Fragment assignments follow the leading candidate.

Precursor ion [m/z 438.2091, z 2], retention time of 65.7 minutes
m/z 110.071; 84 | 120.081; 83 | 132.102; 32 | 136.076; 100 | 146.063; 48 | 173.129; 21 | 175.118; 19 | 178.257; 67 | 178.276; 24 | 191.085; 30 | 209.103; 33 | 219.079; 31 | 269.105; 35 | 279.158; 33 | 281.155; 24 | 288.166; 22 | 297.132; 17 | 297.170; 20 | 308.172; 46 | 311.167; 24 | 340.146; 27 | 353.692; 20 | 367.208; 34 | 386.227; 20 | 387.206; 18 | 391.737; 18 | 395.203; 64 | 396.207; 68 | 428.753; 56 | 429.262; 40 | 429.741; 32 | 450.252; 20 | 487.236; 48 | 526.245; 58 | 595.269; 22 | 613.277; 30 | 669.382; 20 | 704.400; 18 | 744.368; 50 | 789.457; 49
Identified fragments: {"132.102": "y1 +L", "487.236": "y4 +HMS", "744.368": "y7 +SVA", "219.079": "b2 +MS", "526.245": "b5 +VAH", "191.085": "a2", "308.172": "int. VAH", "340.146": "int. AHM", "395.203": "int. SVAH", "110.071": "H immonium"}
Assignment: MSVAHMSL
Estimated confidence: near certain
Mods: none | Calculated mass: 874.4041 Da | Share of listed intensity explained: 31% | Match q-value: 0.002 | Source protein: Inactive rhomboid protein 2 (RHBDF2, Q6PJF5) | Protein positions: 238-245 | Precursor neutral mass: 874.404 Da | Stretches of unproven order: V3-A4, M6-S7

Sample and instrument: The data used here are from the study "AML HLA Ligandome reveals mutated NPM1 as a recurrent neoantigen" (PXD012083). The sample was taken from Homo sapiens. Sample conditions: clinical group: acute myeloid leukemia; extract: HLA-bound peptides (immunoprecipitation). Data were acquired on peptides that had not been treated with a protease. Frag. method: HCD.